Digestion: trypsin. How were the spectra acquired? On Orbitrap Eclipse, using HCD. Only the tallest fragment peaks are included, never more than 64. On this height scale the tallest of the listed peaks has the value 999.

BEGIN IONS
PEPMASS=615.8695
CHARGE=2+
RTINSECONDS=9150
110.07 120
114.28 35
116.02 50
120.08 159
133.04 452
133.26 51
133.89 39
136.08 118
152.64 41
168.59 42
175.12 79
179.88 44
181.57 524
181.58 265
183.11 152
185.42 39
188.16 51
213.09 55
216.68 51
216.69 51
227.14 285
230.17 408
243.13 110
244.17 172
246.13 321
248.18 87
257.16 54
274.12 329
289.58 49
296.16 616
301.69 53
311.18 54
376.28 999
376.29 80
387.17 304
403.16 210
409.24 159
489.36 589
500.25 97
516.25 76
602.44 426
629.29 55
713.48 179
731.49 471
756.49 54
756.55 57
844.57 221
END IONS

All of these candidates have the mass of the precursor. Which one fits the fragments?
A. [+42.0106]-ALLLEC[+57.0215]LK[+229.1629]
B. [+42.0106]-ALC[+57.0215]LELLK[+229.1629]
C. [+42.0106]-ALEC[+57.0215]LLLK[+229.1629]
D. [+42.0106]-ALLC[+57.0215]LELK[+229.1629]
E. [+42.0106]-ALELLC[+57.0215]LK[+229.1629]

Chosen: B ([+42.0106]-ALC[+57.0215]LELLK[+229.1629]). Matched ions (b and y): 3 for A, 9 for B, 5 for C, 5 for D and 3 for E.

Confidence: 0.99
Annotated peaks: 133.04 immonium C(cam) | 227.14 b2 | 230.17 intact tag | 243.13 int LE | 246.13 int LC[+57.0215]-CO | 274.12 int LC[+57.0215] | 376.28 y1 | 387.17 b3 | 403.16 int C[+57.0215]LE | 489.36 y2 | 500.25 b4 | 516.25 int LC[+57.0215]LE | 602.44 y3 | 629.29 b5 | 713.48 y4-H2O | 731.49 y4 | 844.57 y5